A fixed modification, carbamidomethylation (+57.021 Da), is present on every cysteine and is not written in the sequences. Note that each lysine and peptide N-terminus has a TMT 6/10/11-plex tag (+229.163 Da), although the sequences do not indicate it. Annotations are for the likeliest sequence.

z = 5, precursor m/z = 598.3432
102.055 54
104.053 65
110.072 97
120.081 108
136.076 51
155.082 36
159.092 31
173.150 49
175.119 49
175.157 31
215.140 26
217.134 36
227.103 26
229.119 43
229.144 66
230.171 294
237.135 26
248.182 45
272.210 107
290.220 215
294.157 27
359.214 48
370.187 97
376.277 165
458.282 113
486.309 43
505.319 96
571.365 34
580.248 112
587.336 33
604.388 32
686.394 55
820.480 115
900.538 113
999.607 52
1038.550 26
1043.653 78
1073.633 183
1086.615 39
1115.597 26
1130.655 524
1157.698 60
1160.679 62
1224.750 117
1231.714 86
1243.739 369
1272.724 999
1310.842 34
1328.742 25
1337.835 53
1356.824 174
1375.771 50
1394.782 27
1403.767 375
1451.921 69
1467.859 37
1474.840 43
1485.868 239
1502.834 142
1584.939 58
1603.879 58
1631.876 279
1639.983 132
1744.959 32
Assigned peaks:
* 376.28 = y1 +K
* 505.32 = y2 +E
* 820.48 = y5 +PFA
* 1073.63 = y7 +PR
* 1130.66 = y8 +G
* 1243.74 = y9 +L
* 1356.82 = y10 +L
* 1485.87 = y11 +E
* 1584.94 = y12 +V
* 359.21 = b1 +E
* 458.28 = b2 +V
* 571.37 = b3 +L
* 686.39 = b4 +D
* 1043.65 = b5 +K
* 1157.70 = b6 +N
* 1272.72 = b7 +D
* 1403.77 = b8 +M
* 1502.83 = b9 +V
* 1631.88 = b10 +E
* 1744.96 = b11 +L
* 1467.86 = y11-H2O
* 1375.77 = a8
* 1474.84 = a9
* 1603.88 = a10
* 155.08 = internal GP
* 229.12 = internal LD
* 587.34 = internal DKN
* 102.06 = imm(E)
* 104.05 = imm(M)
* 120.08 = imm(F)
* 230.17 = intact tag
Top hit: EVLDKNDMVELLGPRPFAEK
Chance of being right: 0.99
Other candidates: none found
Molecular formula: C126[13C]12H226N29[15N]3O38S | Backbone bonds with an ion: 16 of 19 | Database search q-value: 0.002 | Protein's organism: Homo sapiens | Residues the ladder does not order: P14-R15, P16-A18

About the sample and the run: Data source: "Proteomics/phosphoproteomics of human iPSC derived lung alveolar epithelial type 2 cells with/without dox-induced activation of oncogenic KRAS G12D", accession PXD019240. The sample was prepared from Homo sapiens. The sample: strain: iPSC line with NKX2-1 GFP and SFTPC tdTomato reporters; material: iPSC-derived alveolar epithelial type 2 cells; genotype: doxycycline-inducible KRAS G12D in AAVS1; extract: whole proteome; tmt mix: doxycycline vs vehicle. Cleaved with trypsin. MS/MS acquired on Q Exactive HF-X. The peak lists were processed by MaxQuant, which moves fragments of known charge to their 1+ m/z.